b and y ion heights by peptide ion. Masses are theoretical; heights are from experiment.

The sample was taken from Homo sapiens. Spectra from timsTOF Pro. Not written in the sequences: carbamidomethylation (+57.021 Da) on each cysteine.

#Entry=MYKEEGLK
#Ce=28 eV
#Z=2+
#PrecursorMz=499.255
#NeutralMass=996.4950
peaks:
866.462/0.319 [y7] 738.313/0.161 [b6]
703.398/1.000 [y6] 681.291/0.108 [b5]
575.304/0.437 [y5] 552.249/0.186 [b4]
446.261/0.179 [y4] 317.218/0.312 [y3]
295.111/0.251 [b2]

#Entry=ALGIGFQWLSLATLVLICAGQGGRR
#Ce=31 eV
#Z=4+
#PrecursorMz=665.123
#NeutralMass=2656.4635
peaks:
1087.579/0.477 [y10] 792.954/1.000 [y15 2+]
736.412/0.955 [y14 2+]

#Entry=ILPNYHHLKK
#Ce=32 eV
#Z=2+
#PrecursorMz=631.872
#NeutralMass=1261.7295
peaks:
1036.569/0.581 [y8] 939.516/0.406 [y7]
875.452/0.527 [b7] 825.473/0.487 [y6]
662.410/0.500 [y5] 525.351/0.608 [y4]
388.292/0.459 [y3] 275.208/1.000 [y2]

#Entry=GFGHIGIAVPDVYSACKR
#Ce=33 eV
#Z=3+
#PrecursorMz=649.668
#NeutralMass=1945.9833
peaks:
1194.594/0.087 [y10] 1163.621/0.240 [b12]
1095.525/0.769 [y9] 1064.552/0.087 [b11]
998.472/0.644 [y8] 883.445/0.365 [y7]
871.954/0.625 [y16 2+] 852.473/0.260 [b9]
784.377/0.471 [y6] 774.914/0.394 [y14 2+]
753.404/0.567 [b8] 718.372/0.394 [y13 2+]
682.367/0.192 [b7] 621.314/0.519 [y5]
582.314/0.414 [b12 2+] 569.283/0.346 [b6]
548.266/1.000 [y9 2+] 534.282/0.202 [y4]
512.262/0.452 [b5] 499.740/0.529 [y8 2+]
463.245/0.711 [y3] 442.226/0.433 [y7 2+]
399.178/0.471 [b4] 392.692/0.769 [y6 2+]
303.214/0.625 [y2]